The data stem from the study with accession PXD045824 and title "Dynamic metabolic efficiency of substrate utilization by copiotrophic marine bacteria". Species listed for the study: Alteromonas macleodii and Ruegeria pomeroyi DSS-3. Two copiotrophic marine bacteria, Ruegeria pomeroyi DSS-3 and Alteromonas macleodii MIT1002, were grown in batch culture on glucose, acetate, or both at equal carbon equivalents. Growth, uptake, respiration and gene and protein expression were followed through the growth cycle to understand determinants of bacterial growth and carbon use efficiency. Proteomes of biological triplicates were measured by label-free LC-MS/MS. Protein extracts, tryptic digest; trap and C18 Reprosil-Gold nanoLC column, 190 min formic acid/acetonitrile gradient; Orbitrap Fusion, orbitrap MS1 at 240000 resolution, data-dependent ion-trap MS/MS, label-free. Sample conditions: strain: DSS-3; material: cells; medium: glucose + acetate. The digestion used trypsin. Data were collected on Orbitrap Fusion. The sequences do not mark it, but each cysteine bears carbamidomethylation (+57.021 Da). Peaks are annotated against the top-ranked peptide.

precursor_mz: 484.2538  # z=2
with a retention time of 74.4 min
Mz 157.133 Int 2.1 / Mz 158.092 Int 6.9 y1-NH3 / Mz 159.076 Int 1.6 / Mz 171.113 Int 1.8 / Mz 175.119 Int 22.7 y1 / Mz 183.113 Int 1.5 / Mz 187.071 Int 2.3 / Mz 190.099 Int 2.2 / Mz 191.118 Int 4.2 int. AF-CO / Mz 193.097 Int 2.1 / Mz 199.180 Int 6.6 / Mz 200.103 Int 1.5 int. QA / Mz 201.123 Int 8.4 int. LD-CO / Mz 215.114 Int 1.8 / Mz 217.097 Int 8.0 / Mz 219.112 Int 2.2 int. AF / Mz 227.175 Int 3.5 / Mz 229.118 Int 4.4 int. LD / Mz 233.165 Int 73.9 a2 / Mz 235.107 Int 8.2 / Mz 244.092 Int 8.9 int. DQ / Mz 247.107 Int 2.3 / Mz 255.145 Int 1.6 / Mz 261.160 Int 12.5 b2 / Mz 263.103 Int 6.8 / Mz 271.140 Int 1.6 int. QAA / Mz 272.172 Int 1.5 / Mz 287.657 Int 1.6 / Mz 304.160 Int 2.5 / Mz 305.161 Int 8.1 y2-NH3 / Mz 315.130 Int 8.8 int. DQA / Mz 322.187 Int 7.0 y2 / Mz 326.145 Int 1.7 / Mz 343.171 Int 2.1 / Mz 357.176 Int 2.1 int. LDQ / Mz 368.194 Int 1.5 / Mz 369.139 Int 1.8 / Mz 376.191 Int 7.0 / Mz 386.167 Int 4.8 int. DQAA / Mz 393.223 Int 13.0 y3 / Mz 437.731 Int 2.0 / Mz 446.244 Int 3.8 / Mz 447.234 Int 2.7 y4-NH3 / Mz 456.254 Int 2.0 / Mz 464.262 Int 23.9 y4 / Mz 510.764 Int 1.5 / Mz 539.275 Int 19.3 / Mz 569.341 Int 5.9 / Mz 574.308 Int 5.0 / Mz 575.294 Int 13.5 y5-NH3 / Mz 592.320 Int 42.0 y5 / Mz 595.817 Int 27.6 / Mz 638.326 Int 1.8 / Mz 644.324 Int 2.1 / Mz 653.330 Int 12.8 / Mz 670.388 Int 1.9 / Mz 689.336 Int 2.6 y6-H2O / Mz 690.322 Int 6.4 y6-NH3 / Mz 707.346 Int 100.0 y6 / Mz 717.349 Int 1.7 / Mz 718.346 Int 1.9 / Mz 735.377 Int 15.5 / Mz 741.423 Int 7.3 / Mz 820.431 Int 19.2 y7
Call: FLDQAAFR
Est. probability: 99%
Elemental formula: C45H66N12O12; Matched intensity: 69%; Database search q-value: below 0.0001; Organism: Ruegeria pomeroyi; Precursor neutral mass: 966.493 Da; Residues the ladder does not order: none